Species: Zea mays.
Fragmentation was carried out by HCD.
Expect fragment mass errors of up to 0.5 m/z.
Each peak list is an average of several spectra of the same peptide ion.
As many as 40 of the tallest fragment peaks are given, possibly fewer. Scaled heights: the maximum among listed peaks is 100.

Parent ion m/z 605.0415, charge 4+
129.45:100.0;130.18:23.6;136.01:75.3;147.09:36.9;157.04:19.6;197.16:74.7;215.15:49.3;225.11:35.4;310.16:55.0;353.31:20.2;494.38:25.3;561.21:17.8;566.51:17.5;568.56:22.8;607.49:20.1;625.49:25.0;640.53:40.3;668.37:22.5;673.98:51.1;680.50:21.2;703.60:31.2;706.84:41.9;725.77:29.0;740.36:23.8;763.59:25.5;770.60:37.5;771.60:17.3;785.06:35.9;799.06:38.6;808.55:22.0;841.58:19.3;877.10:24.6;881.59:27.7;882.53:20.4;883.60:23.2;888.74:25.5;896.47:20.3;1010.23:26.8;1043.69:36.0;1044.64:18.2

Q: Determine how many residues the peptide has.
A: It contains 20 residues.

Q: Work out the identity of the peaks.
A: y1 = 147.09; y2 = 310.16; y4 = 494.38; y5 = 607.49; y6 = 770.60; y7 = 883.60; y8 = 1043.69; y10^2 = 640.53; y14^2 = 888.74; y16^2 = 1010.23; y16^3 = 673.98; y17^3 = 706.84; y18^3 = 725.77; y19^3 = 763.59; b18^3 = 703.60; y1-17 = 130.18; b2-18 = 225.11; b6-17 = 625.49; b7-17 = 740.36; a2 = 215.15; immonium Y = 136.01; y6 iso1 = 771.60; y8 iso1 = 1044.64

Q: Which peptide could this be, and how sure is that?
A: ELGVNEDHEDVHC(+57.02)LYLAIYK
P(correct): 99%

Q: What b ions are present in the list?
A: b18.

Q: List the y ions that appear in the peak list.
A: y1, y2, y4, y5, y6, y7, y8, y10, y14, y16, y17, y18 and y19.

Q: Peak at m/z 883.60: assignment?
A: mz=883.60; ion=y7; description=the last 7 residues (LYLAIYK), charge 1+